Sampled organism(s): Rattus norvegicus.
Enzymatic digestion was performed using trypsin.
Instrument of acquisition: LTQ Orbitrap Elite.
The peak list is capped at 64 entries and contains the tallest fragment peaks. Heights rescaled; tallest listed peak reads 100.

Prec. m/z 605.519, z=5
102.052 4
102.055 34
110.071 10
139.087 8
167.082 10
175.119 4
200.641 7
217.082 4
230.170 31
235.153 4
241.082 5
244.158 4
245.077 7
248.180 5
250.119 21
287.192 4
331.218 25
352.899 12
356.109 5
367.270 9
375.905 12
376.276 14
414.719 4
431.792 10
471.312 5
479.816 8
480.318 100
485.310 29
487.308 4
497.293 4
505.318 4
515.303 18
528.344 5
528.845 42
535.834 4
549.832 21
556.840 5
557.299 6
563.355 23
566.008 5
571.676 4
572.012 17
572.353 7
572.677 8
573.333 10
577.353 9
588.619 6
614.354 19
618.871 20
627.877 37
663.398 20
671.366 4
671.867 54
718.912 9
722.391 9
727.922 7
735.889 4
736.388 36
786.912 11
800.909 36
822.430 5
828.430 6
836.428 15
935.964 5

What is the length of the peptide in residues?
The peptide has 18 residues.

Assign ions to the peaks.
y1 +K[TMT6plex] = 376.28, y2(2+) +K[TMT6plex] = 367.27, y3(2+) +E = 431.79, y4(2+) +P = 480.32, y5(2+) +P = 528.85, y5(3+) = 352.90, b1 +[TMT6plex]-T = 331.22, b3 +PS = 515.30, b5(2+) +PK[TMT6plex] = 485.31, b6(2+) +E = 549.83, b7(2+) +E = 614.35, b8(2+) +D = 671.87, b9(2+) +E = 736.39, b10(2+) +E = 800.91, b11(2+) +A = 836.43, y4-H2O(2+) = 471.31, y6-H3PO4(2+) = 563.36, y7-H3PO4(2+) = 627.88, y8-H3PO4(2+) = 663.40, y9-H3PO4(2+) = 727.92, b3-H2O = 497.29, a3 = 487.31, internal ED-CO = 217.08, internal ED = 245.08, internal PK[TMT6plex]EED = 828.43, E immonium = 102.06, whole tag = 230.17

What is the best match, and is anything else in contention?
[TMT6plex]-TPSPK[TMT6plex]EEDEEAES[Phospho]PPEK[TMT6plex]K[TMT6plex]
Estimated confidence: 99%